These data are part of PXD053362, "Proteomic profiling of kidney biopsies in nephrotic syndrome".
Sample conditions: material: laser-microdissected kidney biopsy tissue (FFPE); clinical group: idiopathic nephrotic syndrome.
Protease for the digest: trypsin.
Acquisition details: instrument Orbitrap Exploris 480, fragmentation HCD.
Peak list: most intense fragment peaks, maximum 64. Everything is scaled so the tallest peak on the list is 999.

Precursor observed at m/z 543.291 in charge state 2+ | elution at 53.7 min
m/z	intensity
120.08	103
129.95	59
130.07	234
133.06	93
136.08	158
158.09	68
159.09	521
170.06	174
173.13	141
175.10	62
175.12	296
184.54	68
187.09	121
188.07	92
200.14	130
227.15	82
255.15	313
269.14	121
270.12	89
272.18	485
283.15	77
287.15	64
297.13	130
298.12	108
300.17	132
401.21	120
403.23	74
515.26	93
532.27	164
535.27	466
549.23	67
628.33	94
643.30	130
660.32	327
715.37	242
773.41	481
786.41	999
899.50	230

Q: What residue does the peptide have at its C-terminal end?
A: R, arginine.

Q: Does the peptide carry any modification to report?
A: None to report.

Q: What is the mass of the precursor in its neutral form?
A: Taking the proton mass 1.00728 off the m/z and then multiplying by 2 gives 1084.567 Da.

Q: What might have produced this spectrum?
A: WLASLNPER
Confidence: confident, 99%

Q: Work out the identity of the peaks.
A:
  786.41 y7
  159.09 imm W
  272.18 a2
  175.12 y1
  715.37 y6
  899.50 y8
  300.17 b2
  401.21 y3
  628.33 y5
  515.26 y4
  158.09 y1-NH3

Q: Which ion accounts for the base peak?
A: The m/z 786.41 peak is y7, meaning the last 7 residues (ASLNPER), charge 1+.

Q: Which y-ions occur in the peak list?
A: y1, y3, y4, y5, y6, y7 and y8.

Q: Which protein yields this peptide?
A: Collagen alpha-3(IV) chain (COL4A3, Q01955), residues 1632 to 1640.

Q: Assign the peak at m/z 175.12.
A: The peak at m/z 175.12 comes from y1, that is, the last residue (R), charge 1+.